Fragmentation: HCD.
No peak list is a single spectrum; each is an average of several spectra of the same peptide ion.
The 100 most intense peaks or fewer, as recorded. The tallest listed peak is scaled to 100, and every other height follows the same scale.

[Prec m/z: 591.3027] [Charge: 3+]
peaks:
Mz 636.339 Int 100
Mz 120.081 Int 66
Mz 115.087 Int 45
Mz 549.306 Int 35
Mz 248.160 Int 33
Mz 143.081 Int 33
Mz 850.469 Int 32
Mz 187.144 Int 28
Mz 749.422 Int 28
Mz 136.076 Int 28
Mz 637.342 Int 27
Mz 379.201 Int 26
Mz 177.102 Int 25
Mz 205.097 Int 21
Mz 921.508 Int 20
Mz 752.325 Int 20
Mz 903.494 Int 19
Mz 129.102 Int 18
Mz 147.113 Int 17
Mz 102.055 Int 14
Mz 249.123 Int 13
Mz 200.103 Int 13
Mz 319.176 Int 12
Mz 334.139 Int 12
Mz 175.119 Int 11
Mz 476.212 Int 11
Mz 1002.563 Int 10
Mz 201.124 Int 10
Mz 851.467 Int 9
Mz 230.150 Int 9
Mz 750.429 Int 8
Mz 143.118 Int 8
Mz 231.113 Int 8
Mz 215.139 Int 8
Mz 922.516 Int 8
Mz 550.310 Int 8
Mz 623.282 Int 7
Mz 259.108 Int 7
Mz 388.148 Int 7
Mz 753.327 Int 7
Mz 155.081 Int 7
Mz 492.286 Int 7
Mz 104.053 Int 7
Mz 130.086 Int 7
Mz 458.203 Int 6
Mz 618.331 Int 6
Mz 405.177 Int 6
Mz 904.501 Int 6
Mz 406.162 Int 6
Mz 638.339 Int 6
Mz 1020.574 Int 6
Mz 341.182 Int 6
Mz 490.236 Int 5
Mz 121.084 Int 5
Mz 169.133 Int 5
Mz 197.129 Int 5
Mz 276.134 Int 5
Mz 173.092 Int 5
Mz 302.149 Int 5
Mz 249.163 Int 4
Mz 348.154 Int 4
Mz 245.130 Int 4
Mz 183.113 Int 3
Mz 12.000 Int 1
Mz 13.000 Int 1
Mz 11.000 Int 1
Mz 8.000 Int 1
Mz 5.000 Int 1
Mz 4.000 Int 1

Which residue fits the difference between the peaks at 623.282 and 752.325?
Observed difference: 129.043. Matching residue: glutamate (E). Residue mass: 129.043.

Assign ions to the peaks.
y1 +K 147.113
y2 +T 248.160
y3 +M 379.201
y4 +L 492.286
y5 +G 549.306
y6 +S 636.339
y7 +I 749.422
y8 +T 850.469
y9 +A 921.508
y10 +V 1020.574
b2 +AA 143.081
b3 +G 200.103
b5 +FE 476.212
b6 +F 623.282
b7 +E 752.325
y1-H2O 129.102
y1-NH3 130.086
y2-H2O 230.150
y6-H2O 618.331
y9-H2O 903.494
y10-H2O 1002.563
b5-H2O 458.203
a2 115.087
int. AT-H2O 155.081
int. AT 173.092
int. GF-CO 177.102
int. IS-H2O 183.113
int. TI-CO 187.144
int. TI-H2O 197.129
int. IS 201.124
int. GF 205.097
int. TI 215.139
int. LM 245.130
int. AGF 276.134
int. GLM 302.149
int. GFE 334.139
int. EFE-H2O 388.148
int. AGFE 405.177
int. EFE 406.162
immonium E 102.055
immonium M 104.053
immonium F 120.081
immonium F+i 121.084
y2+i 249.163
y5+i 550.310
y6+i 637.342
y6+2i 638.339
y7+i 750.429
b7+i 753.327
y8+i 851.467
y9-H2O+i 904.501
y9+i 922.516

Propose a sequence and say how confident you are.
AAGFEFEVATISGLMTK
Conf.: 99%

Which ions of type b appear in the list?
b2, b3, b5, b6 and b7.